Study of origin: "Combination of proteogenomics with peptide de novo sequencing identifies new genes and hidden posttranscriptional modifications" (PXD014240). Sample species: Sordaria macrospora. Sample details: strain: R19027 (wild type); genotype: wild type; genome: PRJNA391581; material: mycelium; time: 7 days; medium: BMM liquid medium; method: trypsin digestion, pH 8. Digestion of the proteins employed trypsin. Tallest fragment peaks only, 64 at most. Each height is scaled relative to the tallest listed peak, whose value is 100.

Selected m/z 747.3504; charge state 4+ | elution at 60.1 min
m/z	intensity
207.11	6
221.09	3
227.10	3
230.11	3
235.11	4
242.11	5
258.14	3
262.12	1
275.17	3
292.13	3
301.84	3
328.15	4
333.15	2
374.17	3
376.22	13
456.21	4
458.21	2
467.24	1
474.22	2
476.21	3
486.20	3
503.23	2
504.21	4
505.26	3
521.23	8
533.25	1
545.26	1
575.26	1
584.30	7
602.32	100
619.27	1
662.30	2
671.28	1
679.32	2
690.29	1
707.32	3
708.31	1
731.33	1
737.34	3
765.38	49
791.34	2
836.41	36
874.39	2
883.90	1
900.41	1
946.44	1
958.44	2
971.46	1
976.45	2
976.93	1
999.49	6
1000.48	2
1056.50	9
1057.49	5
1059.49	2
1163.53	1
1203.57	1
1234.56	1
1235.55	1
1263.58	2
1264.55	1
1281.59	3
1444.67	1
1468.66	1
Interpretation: STANFWTSEQVKDSTTFGYAYPETQK
Match probability: 90%
Elemental formula: C134H192N32O46 | Precursor mass error: +1.9 ppm | Explained intensity: 83% | Cleavages seen: 12 of 25 | Taxon: Sordaria macrospora | Neutral mass: 2985.372 Da
Peak assignments:
207.11	int. YA-CO
221.09	int. GY
227.10	int. PE
230.11	int. TQ
235.11	int. YA
242.11	b3-H2O
258.14	y2-NH3
262.12	int. NF
275.17	y2
292.13	int. GYA
328.15	int. PET
333.15	int. ANF
374.17	b4
376.22	y3
456.21	int. PETQ
503.23	b5-H2O
504.21	b5-NH3
505.26	y4
521.23	b5
584.30	y5-H2O
602.32	y5
679.32	a6
690.29	b6-NH3
707.32	b6
765.38	y6
791.34	b7-NH3
836.41	y7
883.90	b16-NH3^2
999.49	y8
1056.50	y9
1203.57	y10